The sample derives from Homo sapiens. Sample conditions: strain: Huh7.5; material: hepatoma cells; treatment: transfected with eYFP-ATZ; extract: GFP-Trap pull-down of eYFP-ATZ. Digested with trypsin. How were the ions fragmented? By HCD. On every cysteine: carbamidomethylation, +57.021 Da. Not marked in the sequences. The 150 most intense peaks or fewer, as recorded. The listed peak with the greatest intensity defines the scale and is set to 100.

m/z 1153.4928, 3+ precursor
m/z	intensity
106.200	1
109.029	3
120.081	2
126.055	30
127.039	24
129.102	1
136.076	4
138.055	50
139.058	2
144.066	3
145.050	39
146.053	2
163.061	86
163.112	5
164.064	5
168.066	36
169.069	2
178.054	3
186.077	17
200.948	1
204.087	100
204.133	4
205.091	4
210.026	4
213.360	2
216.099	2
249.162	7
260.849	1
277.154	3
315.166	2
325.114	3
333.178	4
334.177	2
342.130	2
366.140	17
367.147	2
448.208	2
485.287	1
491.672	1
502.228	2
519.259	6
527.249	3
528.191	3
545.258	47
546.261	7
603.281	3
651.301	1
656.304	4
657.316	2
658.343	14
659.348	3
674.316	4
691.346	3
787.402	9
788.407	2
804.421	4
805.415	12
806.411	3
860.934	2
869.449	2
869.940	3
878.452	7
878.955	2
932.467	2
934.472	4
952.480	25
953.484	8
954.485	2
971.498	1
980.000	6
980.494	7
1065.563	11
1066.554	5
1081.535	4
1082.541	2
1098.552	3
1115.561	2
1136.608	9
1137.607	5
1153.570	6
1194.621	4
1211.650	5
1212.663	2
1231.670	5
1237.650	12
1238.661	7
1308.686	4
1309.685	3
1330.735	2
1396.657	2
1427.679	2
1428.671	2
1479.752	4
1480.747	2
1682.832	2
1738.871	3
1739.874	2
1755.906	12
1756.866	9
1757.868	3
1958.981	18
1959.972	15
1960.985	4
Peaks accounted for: immonium F = 120.081, y1-H2O = 129.102, immonium Y = 136.076, oxonium HexNAc fragment = 138.055, oxonium HexNAc fragment iso1 = 139.058, oxonium HexNAc fragment = 144.066, oxonium HexNAc-2H2O = 168.066, oxonium HexNAc-2H2O iso1 = 169.069, oxonium HexNAc-H2O = 186.077, oxonium HexNAc = 204.087, y2 = 204.133, oxonium HexNAc iso1 = 205.091, a2 = 249.162, b2 = 277.154, y3-H2O = 315.166, y3 = 333.178, b3 = 334.177, int(PDE) = 342.130, oxonium HexHexNAc = 366.140, oxonium HexHexNAc iso1 = 367.147, y4 = 448.208, b5-NH3 = 502.228, b5 = 519.259, y5-H2O = 527.249, oxonium Hex2HexNAc = 528.191, y5 = 545.258, y5 iso1 = 546.261, b6-NH3 = 603.281, y6 = 658.343, y6 iso1 = 659.348, b7-NH3 = 674.316, b7 = 691.346, b8-NH3 = 787.402, b8-NH3 iso1 = 788.407, b8 = 804.421, y7 = 805.415, y7 iso1 = 806.411, Y0++ = 878.452, Y0++ iso1 = 878.955, b9-NH3 = 934.472, y8 = 952.480, y8 iso1 = 953.484, y8 iso2 = 954.485, Y1++ = 980.000, Y1++ iso1 = 980.494, y9 = 1065.563, b10-NH3 = 1081.535, b10-NH3 iso1 = 1082.541, b10 = 1098.552, y10 = 1136.608, y10 iso1 = 1137.607, b11-NH3 = 1194.621, b11 = 1211.650, b11 iso1 = 1212.663, y11 = 1237.650, y11 iso1 = 1238.661, b12 = 1308.686, b12 iso1 = 1309.685, y14 = 1479.752, y14 iso1 = 1480.747, Y0 = 1755.906, Y1 = 1958.981, Y1 iso1 = 1959.972, Y1 iso2 = 1960.985
Top hit: YLGN[+1702.5813]ATAIFFLPDEGK
Certainty: 90%
Modified residues: an N-glycan of composition HexNAc2Hex8 on N4
Formula: C147H228N20O74
Calculated monoisotopic mass: 3457.4693 Da
Error: -3.7 ppm
Matched intensity: 68%
Protein match: Alpha-1-antitrypsin (SERPINA1, P01009)
Protein's organism: Homo sapiens
Precursor neutral mass: 3457.457 Da
Order taken from the database: Y1-L2, N4-A5, G15-K16